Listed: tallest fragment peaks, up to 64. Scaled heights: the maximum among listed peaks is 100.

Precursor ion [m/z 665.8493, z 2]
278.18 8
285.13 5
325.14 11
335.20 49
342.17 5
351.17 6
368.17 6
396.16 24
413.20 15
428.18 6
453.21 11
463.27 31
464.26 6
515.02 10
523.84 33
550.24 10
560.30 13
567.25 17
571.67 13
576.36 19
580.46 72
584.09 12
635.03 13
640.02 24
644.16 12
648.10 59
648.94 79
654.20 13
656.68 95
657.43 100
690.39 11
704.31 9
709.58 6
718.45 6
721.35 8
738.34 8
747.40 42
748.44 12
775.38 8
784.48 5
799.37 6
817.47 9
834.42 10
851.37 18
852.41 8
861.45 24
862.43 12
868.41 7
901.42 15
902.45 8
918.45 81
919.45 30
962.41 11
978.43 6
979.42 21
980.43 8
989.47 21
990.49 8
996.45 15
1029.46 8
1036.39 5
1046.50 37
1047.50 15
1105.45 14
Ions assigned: 278.18: y2 +PR(+6); 335.20: y3 +G; 463.27: y4 +Q; 576.36: y5 +L; 690.39: y6 +N; 747.40: y7 +G; 861.45: y8 +N; 918.45: y9 +G; 989.47: y10 +A; 1046.50: y11 +G; 523.84: y11^2; 580.46: y12^2 +L; 285.13: b3 +GNL; 342.17: b4 +G; 413.20: b5 +A; 868.41: b10; 996.45: b11 +Q; 901.42: y9-17; 1029.46: y11-17; 325.14: b4-17; 396.16: b5-17; 453.21: b6-17; 567.25: b7-17; 738.34: b9-17; 851.37: b10-17; 978.43: b11-18; 979.42: b11-17; 1036.39: b12-17; 656.68: parent-18^2; 464.26: y4 iso1; 748.44: y7 iso1; 852.41: b10-17 iso1; 862.43: y8 iso1; 902.45: y9-17 iso1; 919.45: y9 iso1; 980.43: b11-17 iso1; 990.49: y10 iso1; 1047.50: y11 iso1
Candidate: GNLGAGNGNLQGPR(+6)
Confidence: confident
Theoretical neutral mass: 1329.6845 Da
Mass error: -0.3 ppm
Intensity explained: 64%
Source protein: Matrin-3 (MATR3, P43243)
Residues: 374-387
Organism: Homo sapiens
Precursor neutral mass: 1329.684 Da
Order taken from the database: G1-N2, P13-R14

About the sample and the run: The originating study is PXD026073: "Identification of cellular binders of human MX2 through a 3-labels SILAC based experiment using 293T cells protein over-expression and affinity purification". Sample source (organism): Homo sapiens. The proteins had been digested by trypsin. What were the spectra measured on? LTQ Orbitrap Velos. The fragment scans are low resolution (about ±0.5 m/z).